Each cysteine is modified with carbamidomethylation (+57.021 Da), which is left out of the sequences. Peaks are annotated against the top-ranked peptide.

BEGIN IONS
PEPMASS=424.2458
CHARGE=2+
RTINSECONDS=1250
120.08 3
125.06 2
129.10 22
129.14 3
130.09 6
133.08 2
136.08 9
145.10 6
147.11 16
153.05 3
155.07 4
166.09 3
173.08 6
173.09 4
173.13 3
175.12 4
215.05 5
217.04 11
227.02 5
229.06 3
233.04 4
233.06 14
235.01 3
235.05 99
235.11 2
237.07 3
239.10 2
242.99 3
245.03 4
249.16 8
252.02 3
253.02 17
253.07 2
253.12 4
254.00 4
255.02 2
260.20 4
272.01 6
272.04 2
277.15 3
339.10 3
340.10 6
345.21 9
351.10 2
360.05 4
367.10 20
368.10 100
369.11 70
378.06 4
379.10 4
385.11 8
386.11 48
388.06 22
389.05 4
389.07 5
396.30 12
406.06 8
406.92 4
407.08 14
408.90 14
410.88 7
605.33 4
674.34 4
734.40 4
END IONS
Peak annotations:
y1-18: 129.10
y1-17: 130.09
y1: 147.11
a2: 173.13
y2: 260.20
y7: 734.40
Proposed peptide: LSQTASLK
Confidence: 0.35
Alternatives: other (prob. 0.65)

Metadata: The sample originates from Homo sapiens. The protease used was trypsin. Instrument used: Q Exactive HF. Fragmentation used: HCD.